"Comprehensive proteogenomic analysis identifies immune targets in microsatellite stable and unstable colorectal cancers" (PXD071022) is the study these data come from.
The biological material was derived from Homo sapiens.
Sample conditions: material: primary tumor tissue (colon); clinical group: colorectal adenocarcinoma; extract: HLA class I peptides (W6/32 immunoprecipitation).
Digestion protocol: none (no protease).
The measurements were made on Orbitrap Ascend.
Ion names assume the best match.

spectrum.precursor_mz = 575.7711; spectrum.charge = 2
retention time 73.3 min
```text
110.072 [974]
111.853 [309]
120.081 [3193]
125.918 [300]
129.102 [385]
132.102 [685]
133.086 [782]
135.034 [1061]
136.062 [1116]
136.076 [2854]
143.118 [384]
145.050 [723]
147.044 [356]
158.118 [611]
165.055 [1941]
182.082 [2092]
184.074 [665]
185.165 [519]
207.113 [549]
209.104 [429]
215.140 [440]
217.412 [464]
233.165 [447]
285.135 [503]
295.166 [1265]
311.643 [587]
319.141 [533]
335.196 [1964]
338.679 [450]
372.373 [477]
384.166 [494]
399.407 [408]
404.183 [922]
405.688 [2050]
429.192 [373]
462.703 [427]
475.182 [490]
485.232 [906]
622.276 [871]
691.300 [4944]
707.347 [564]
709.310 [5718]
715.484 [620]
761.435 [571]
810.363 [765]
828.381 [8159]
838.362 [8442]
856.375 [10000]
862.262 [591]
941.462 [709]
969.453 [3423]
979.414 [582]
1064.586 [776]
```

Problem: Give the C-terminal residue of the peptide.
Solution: Y = tyrosine.

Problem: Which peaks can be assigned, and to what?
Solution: imm H at 110.07, imm F at 120.08, imm Y at 136.08, y_1 at 182.08, internal HA at 209.10, b_2 at 285.14, y_2 at 295.17, b_5++ at 311.64, b_3-H2O at 404.18, b_8++ at 485.23, b_5 at 622.28, b_6-H2O at 691.30, b_6 at 709.31, a_7 at 828.38, b_7-H2O at 838.36, b_7 at 856.38, a_8 at 941.46, b_8 at 969.45

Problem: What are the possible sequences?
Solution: HFHAESFLY
Confidence: 0.98
Alternatives: none found

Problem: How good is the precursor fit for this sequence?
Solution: The error is +2.9 ppm, given a calculated m/z of 575.7694.

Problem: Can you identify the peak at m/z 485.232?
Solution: The peak at m/z 485.232 is assigned to b_8++, which represents the first 8 residues (HFHAESFL), charge 2+.

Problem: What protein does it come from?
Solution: Hephaestin (HEPH, Q9BQS7), residues 1003 to 1011.